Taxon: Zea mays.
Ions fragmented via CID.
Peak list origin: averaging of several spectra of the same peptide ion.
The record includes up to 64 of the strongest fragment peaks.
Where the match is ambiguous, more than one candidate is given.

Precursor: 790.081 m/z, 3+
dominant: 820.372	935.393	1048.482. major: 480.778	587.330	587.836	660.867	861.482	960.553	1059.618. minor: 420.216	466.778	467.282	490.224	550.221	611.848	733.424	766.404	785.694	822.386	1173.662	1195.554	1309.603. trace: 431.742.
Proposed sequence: IALHALNQVVNFLDPSSEWSK (0.90)
Formula: C108H166N28O32
Theoretical neutral mass: 2367.2223 Da
Bonds covered: 9 of 20
Order taken from the database: I1-N7, P15-E18, W19-K21
Fragment annotation: 420.216 y3 | 820.372 y7 | 935.393 y8 | 1048.482 y9 | 1195.554 y10 | 1309.603 y11 | 733.424 b7 | 861.482 b8 | 960.553 b9 | 480.778 b9^2 | 1059.618 b10 | 1173.662 b11 | 587.330 b11^2 | 660.867 b12^2 | 766.404 b14-NH3^2 | 490.224 int(NFLD) | 587.836 b11^2 13C